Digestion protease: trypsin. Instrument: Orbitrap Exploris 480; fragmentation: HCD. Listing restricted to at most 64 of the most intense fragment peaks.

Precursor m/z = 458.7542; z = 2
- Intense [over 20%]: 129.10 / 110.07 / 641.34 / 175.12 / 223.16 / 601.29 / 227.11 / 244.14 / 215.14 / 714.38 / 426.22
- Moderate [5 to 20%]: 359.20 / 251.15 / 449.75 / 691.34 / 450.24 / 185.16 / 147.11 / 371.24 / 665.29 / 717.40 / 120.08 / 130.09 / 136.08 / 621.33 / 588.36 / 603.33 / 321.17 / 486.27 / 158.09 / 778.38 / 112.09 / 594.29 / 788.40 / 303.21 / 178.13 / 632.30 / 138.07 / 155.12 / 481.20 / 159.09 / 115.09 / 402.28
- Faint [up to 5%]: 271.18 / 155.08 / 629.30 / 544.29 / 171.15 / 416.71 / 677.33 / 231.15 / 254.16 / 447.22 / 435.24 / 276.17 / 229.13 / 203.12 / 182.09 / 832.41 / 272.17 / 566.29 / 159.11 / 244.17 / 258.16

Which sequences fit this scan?
  KFPGNPTR | very strong

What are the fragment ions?
R-NH3 immonium = 112.09; F immonium = 120.08; y1-NH3 = 158.09; y1 = 175.12; b2-H2O = 258.16; b2 = 276.17; b6 2+ = 321.17; parent-H2O 2+ = 449.75; parent-NH3 2+ = 450.24; b5 = 544.29; b6 = 641.34; y7 = 788.40
Probable second peptide in the scan: HIDDIM[+15.9949]R [z=2] - b2 = 251.15; y3 = 435.24; b4 = 481.20; b5 = 594.29; y5 = 665.29; y6 = 778.38